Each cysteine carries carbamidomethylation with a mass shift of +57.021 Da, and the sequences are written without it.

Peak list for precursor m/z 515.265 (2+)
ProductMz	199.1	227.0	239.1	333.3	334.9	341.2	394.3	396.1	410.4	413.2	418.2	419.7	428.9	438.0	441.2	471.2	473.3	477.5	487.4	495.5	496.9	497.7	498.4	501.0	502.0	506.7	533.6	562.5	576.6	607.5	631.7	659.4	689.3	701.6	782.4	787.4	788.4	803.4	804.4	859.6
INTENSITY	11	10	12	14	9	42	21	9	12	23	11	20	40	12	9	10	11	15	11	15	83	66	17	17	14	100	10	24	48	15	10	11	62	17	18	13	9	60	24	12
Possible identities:
- IINPGGDDTK (0.99)
Chemical formula: C43H72N12O17
Calculated monoisotopic mass: 1028.5138 Da
Matched intensity: 35%
Taxon: Ceratopteris richardii
Order not fixed by the main ion series: P4-D8, T9-K10
Peak annotations: 689.3 y7+; 803.4 y8+; 227.0 b2+; 341.2 b3+; 782.4 b8+; 199.1 a2+; 506.7 precursor-H2O++; 804.4 y8+ isotope

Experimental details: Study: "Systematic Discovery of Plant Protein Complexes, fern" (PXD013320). Source species: Ceratopteris richardii. Sample details: run type: fraction series; material: frond extract; extract: native extract, size exclusion chromatography. Proteins were cut into peptides with trypsin. Data were collected on Orbitrap Fusion. MS2 resolution: low (0.5 m/z tolerance).